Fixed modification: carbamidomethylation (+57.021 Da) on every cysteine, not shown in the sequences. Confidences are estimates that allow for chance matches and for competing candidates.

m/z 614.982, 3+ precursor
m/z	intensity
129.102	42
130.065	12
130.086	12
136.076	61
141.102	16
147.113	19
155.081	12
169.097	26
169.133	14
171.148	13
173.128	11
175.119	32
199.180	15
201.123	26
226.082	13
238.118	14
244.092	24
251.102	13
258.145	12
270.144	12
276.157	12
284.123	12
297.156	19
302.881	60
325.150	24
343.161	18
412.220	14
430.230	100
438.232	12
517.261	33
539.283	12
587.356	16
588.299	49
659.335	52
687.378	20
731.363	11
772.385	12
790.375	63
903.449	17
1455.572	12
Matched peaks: 147.113: y1 +K; 276.157: y2 +E; 430.230: y4 +PG; 517.261: y5 +S; 588.299: y6 +A; 659.335: y7 +A; 790.375: y8 +M; 244.092: b2 +EN; 343.161: b3 +V; 772.385: b7; 129.102: y1-H2O; 130.086: y1-NH3; 258.145: y2-H2O; 412.220: y4-H2O; 226.082: b2-H2O; 325.150: b3-H2O; 438.232: b4-H2O; 539.283: b5-H2O; 141.102: int PA-CO; 155.081: int PG; 169.097: int PA; 284.123: int PGE
Best match: ENVLTQSPAIMAASPGEK (0.99)
PTMs: none; Calculated mass: 1841.9193 Da; Explained intensity: 61%; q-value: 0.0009; Species: Mus musculus; Precursor neutral mass: 1841.924 Da; Order not fixed by the main ion series: E1-N2, L4-S7, P8-I10, P15-G16

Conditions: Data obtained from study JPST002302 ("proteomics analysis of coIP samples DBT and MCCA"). The sample is from Mus musculus. Experimental condition: treatment: IgG control pull-down. The digestion used trypsin. Mass spectrometer Q Exactive, fragmentation HCD.